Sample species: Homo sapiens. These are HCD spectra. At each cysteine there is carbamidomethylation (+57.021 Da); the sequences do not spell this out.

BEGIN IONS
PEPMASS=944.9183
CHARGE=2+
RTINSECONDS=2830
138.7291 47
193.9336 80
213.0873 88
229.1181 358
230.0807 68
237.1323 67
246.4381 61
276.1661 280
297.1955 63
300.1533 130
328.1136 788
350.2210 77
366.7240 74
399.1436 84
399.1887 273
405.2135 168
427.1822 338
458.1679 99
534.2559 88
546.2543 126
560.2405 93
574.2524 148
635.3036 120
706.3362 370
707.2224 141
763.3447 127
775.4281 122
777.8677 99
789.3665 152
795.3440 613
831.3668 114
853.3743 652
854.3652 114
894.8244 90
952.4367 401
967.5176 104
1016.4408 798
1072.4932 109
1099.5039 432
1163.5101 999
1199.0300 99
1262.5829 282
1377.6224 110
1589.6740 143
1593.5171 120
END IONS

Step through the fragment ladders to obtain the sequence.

Taking the precursor at m/z 944.9183 with its charge of 2+, we get a neutral mass of 1887.822 Da.

y series, C-terminal residue first, counted from water plus a proton (19.018):
y2 276.1661: +257.1483 = a gap (could be E + K, or R + T, in either order)
y3 405.2135: +129.0474 = E
y4 534.2559: +129.0424 = E
y5 635.3036: +101.0477 = T
y6 706.3362: +71.0326 = A
y7 853.3743: +147.0381 = M(+15.99)
y8 1016.4408: +163.0665 = Y
y9 1163.5101: +147.0693 = F
y10 1262.5829: +99.0728 = V
y11 1377.6224: +115.0395 = D
From the final y ion to the whole peptide (MH+): 511.21 = an unassigned stretch

From the N-terminus, the b series, with one proton (1.007) as its origin:
b2 229.1181: +228.1108 = a gap (could be D + L/I, or E + V, or M + P, in either order)
b3 300.1533: +71.0352 = A

Joining the ladders at b 300.1533 and y 1377.6224: 212.06 = a gap (could be D + P, in either order)

These singly charged ions give only part of the sequence: {228.1108}A{212.06}DVFYM[+15.9949]ATEE{257.1483}.

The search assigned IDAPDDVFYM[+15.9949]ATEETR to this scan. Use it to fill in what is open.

228.1108: ID, 228.111 by calculation
212.06: PD, 212.080 by calculation
257.1483: TR, 257.149 by calculation
Whole peptide: calculated 1887.820 Da, measured 1887.822.

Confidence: 99%
Annotation: y9 at 1163.5101, y8 at 1016.4408, int PDD at 328.1136, y7 at 853.3743, y13++ at 795.3440, y9-CH4SO at 1099.5039, y8-CH4SO at 952.4367, y6 at 706.3362, b2 at 229.1181, int PDDV at 427.1822, y10 at 1262.5829, y2 at 276.1661, y3 at 405.2135, int PDDVF at 574.2524, y13 at 1589.6740, b3 at 300.1533, y13-CH4SO++ at 763.3447, y5 at 635.3036, y11 at 1377.6224, y4 at 534.2559, int PD at 213.0873